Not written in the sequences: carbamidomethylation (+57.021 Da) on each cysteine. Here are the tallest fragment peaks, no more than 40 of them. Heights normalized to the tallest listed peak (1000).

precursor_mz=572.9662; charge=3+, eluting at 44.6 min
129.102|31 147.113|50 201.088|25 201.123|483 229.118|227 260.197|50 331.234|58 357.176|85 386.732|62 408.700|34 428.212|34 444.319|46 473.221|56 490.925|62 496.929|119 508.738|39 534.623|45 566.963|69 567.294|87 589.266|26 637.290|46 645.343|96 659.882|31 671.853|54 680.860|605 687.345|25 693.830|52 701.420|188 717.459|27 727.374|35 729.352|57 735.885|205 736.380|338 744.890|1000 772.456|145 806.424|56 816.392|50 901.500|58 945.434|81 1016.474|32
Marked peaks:
147.113	y1
260.197	y2
331.234	y3
444.319	y4
701.420	y6
772.456	y7
386.732	y7^2
901.500	y8
645.343	y11^2
680.860	y12^2
744.890	y13^2
496.929	y13^3
534.623	y14^3
229.118	b2
357.176	b3
428.212	b4
687.345	b6
816.392	b7
408.700	b7^2
945.434	b8
473.221	b8^2
1016.474	b9
508.738	b9^2
637.290	b11^2
693.830	b12^2
729.352	b13^2
129.102	y1-18
671.853	y12-18^2
735.885	y13-18^2
736.380	y13-17^2
201.123	a2
566.963	prec-18^3
567.294	prec-17^3
201.088	internal EA
ID: DLQAKMEEAEQLALK (prob. 99%)
Modifications: none | Molecular formula: C73H125N19O26S | Calculated monoisotopic mass: 1715.8764 Da | Precursor mass error: +0.2 ppm | Observed mass: 1715.877 Da

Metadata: Recorded for this sample: run type: standard. Dissociation method: HCD. Material: synthetic peptides.